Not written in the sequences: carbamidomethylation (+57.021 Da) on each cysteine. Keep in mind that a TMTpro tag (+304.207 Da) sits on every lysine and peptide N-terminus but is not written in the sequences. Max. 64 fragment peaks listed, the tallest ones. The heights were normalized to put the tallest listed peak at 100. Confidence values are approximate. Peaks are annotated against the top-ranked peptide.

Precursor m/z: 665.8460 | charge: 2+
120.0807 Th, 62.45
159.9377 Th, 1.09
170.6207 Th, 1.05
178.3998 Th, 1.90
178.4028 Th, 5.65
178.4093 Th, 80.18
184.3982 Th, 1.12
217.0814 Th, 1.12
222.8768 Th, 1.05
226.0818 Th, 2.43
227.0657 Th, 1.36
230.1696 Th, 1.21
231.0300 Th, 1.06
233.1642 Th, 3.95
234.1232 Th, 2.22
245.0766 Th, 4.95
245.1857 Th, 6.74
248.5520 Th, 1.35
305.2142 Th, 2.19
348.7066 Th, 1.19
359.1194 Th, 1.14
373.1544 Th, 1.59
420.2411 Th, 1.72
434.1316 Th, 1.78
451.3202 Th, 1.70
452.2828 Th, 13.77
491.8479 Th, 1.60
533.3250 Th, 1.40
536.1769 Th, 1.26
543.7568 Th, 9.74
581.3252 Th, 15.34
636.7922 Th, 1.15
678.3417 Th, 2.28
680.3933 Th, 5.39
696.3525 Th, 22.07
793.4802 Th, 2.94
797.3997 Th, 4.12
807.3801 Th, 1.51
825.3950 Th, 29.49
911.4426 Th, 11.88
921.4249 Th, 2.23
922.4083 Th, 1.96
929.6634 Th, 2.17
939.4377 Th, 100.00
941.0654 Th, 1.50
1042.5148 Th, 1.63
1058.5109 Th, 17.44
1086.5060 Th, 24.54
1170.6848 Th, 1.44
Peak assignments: y2 +IL 245.1857; b1 +F 452.2828; b2 +E 581.3252; b3 +D 696.3525; b4 +E 825.3950; b5 +N 939.4377; b6 +F 1086.5060; b3-H2O 678.3417; b4-H2O 807.3801; b5-H2O 921.4249; b5-NH3 922.4083; a4 797.3997; a5 911.4426; a6 1058.5109; ED-CO internal 217.0814; ED-H2O internal 227.0657; ED internal 245.0766; DEN internal 359.1194; immonium F 120.0807; cleaved tag 305.2142
Peptide: FEDENFIL, probability 99%
PTMs: only the fixed ones
Formula: C56[13C]7H92N10[15N]2O19
Monoisotopic mass: 1329.6777 Da
Mass error: -0.2 ppm
Matched intensity: 70%
Bond coverage: 6 of 7
From protein: Peptidyl-prolyl cis-trans isomerase A (PPIA, P62937)
Position in protein: 83-90
Taxon: Homo sapiens
Observed mass: 1329.677 Da
Specificity: one end was not made by the enzyme

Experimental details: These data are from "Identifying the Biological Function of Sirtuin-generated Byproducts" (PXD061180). Taxonomy: Homo sapiens. Conditions of this sample: strain: HCT116; material: cell lysate; extract: soluble fraction after 48-58 °C heat gradient; multiplexed treatments: water control, O-acetyl-ADP-ribose, ADP-ribose, nicotinamide, NAD, AMP (1 mM each). Digestion of the proteins employed trypsin. Spectra were acquired by HCD fragmentation; the instrument was Orbitrap Fusion Lumos.